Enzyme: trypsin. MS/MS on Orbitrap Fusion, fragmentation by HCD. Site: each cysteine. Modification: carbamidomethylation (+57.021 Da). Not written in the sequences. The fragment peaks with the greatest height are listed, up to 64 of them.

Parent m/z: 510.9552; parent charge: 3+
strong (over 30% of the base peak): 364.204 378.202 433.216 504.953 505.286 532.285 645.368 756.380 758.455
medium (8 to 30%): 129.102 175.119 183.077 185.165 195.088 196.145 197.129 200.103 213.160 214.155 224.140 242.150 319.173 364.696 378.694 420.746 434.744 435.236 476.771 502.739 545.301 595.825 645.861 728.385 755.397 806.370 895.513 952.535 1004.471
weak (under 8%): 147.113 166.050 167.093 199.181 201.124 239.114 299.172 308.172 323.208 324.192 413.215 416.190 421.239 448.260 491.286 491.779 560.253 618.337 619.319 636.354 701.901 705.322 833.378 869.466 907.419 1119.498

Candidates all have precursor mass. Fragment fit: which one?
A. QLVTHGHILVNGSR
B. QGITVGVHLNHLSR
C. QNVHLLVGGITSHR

A fits best. The matched b and y ions number 15 for A, 3 for B and 2 for C.

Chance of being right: 99%
Explained peaks: y1 (175.119), y3 (319.173), y4 (433.216), y5 (532.285), y6 (645.368), y7 (758.455), y8 (895.513), y8(2+) (448.260), y9 (952.535), y9(2+) (476.771), y10(2+) (545.301), y11(2+) (595.825), y13(2+) (701.901), b2 (242.150), b6 (636.354), y4-17 (416.190), b2-18 (224.140), b3-18 (323.208), b3-17 (324.192), b6-18 (618.337), b6-17 (619.319), b7-18 (755.397), b7-17 (756.380), b7-18(2+) (378.202), b7-17(2+) (378.694), b8-17 (869.466), b8-18(2+) (434.744), b8-17(2+) (435.236), b9-18(2+) (491.286), b9-17(2+) (491.779), a2 (214.155), prec-18(3+) (504.953), prec-17(3+) (505.286), int. HG-28 (167.093), int. LV-28 (185.165), int. HG (195.088), int. VT (201.124), int. LV (213.160), int. TH (239.114), int. GHI (308.172)
Likely also present: AQVIDPTTYEHEK (3+), giving y1 (147.113), b2 (200.103), b3 (299.172), y3 (413.215), y5 (705.322), y6 (806.370), y7 (907.419), y8 (1004.471), y9 (1119.498)